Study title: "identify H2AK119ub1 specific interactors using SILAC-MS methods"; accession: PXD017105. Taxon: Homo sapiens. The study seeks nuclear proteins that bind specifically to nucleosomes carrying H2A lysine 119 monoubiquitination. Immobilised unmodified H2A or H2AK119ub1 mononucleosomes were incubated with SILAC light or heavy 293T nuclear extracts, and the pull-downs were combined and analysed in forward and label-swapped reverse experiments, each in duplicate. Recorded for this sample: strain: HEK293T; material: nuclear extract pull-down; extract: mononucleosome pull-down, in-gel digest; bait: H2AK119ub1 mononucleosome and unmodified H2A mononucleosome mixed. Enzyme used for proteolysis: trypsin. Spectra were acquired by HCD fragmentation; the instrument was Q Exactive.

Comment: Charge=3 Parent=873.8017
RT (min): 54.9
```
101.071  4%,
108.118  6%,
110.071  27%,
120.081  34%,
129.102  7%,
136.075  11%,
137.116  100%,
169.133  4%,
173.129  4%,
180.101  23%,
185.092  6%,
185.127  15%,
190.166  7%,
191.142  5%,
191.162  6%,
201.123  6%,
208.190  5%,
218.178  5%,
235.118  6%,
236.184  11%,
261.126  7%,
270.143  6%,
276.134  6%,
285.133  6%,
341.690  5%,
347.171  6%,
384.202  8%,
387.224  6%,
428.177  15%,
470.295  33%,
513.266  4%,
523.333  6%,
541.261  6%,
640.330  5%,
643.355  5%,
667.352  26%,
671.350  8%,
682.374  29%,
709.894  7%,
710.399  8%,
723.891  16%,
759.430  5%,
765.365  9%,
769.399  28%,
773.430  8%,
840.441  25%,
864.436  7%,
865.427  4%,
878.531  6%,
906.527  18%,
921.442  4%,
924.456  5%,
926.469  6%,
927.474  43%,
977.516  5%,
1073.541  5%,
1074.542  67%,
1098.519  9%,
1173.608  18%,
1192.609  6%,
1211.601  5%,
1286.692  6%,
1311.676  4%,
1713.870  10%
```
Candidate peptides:
#1 K[Label:13C(6)15N(2)]VTSVVFHPSQDLVFSASPDATIR[Label:13C(6)15N(4)] 99%
PTMs: a heavy SILAC label on K1 and a heavy SILAC label on R24
Elemental formula: C105[13C]12H185N25[15N]6O36
Intensity explained: 63%
Backbone bonds with an ion: 12 of 23
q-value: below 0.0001
Species: Homo sapiens
Precursor neutral mass: 2618.383 Da
Order taken from the database: K1-V2, T3-V5, V6-H8, P9-D12, P19-D20, A21-I23
Peak labels: 101.07 imm. Q; 110.07 imm. H; 120.08 imm. F; 173.13 internal-VT-CO; 185.09 internal-PS; 185.13 y1; 201.12 internal-VT; 208.19 a2; 235.12 internal-HP; 236.18 b2; 285.13 internal-FH; 341.69 y6^2; 384.20 internal-VFH; 387.22 internal-VTSV; 428.18 internal-PSQD; 470.30 y4; 523.33 b5; 541.26 internal-PSQDL; 640.33 internal-PSQDLV; 667.35 b12^2; 682.37 y6; 723.89 b13^2; 769.40 y7; 773.43 b14^2; 840.44 y8; 878.53 a8; 906.53 b8; 927.47 y9; 1074.54 y10; 1173.61 y11; 1192.61 y22^2; 1286.69 y12; 1713.87 y16